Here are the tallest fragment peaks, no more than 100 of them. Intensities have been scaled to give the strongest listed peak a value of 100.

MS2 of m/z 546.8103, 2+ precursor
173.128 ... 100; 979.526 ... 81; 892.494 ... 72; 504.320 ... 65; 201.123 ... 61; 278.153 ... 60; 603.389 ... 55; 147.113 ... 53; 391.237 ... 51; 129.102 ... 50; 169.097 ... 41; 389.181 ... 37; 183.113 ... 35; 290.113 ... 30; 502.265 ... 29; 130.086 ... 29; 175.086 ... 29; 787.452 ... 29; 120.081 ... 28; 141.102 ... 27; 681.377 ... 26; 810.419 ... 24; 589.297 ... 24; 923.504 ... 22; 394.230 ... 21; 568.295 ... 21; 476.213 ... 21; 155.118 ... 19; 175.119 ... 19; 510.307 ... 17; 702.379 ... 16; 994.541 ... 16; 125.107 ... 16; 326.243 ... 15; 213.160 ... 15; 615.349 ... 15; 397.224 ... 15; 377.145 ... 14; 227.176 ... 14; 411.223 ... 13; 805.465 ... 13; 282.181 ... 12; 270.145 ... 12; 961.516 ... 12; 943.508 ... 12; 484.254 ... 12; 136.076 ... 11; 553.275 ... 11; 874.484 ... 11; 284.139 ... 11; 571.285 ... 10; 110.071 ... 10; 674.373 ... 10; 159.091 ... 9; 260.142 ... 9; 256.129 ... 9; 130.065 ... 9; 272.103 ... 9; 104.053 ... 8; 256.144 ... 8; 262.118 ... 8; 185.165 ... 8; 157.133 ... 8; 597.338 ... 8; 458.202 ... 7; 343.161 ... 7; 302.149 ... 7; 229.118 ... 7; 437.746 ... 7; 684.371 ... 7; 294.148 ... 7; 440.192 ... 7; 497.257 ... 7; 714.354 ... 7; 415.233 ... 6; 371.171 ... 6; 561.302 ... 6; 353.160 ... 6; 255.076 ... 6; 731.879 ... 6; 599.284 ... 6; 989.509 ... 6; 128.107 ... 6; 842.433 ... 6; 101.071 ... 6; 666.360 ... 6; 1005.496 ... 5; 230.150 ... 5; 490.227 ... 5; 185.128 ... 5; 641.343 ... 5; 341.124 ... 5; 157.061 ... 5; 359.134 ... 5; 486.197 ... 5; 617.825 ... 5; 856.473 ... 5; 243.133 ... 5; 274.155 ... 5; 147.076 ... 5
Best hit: LSSW[+15.9949]VLLMK (90%)
Modified residues: oxidation on W4
Molecular formula: C51H85N11O13S
Mass error: +1.0 ppm
Taxon: Homo sapiens
Order taken from the database: none
Matched peaks:
104.053 → imm. M
129.102 → y1-H2O+
130.086 → y1-NH3+
147.113 → y1+
159.091 → imm. W
173.128 → a2+
183.113 → b2-H2O+
185.165 → int VL-CO
201.123 → b2+
213.160 → int VL
227.176 → int LL
260.142 → y2-H2O+
262.118 → int SW[+15.9949]-CO
270.145 → b3-H2O+
272.103 → int SW[+15.9949]-H2O
274.155 → int W[+15.9949]V-CO
278.153 → y2+
290.113 → int SW[+15.9949]
302.149 → int W[+15.9949]V
326.243 → int VLL
359.134 → int SSW[+15.9949]-H2O
371.171 → int SW[+15.9949]V-H2O
377.145 → int SSW[+15.9949]
389.181 → int SW[+15.9949]V
391.237 → y3+
415.233 → int W[+15.9949]VL
437.746 → y7-H2O++
476.213 → int SSW[+15.9949]V
490.227 → b4+
502.265 → int SW[+15.9949]VL
504.320 → y4+
561.302 → a5+
571.285 → b5-H2O+
589.297 → b5+
603.389 → y5+
684.371 → b6-H2O+
702.379 → b6+
805.465 → y6+
874.484 → y7-H2O+
892.494 → y7+
961.516 → y8-H2O+
979.526 → y8+

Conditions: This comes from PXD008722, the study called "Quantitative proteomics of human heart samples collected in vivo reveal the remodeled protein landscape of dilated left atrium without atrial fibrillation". Biological source: Homo sapiens. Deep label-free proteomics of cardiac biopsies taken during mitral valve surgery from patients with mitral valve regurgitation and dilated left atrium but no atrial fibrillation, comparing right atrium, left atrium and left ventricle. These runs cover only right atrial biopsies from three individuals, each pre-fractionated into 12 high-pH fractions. The sample: material: right atrium biopsy; clinical group: mitral valve regurgitation; fraction: 6. Protein cleavage by trypsin. Run on Q Exactive, fragmented with HCD.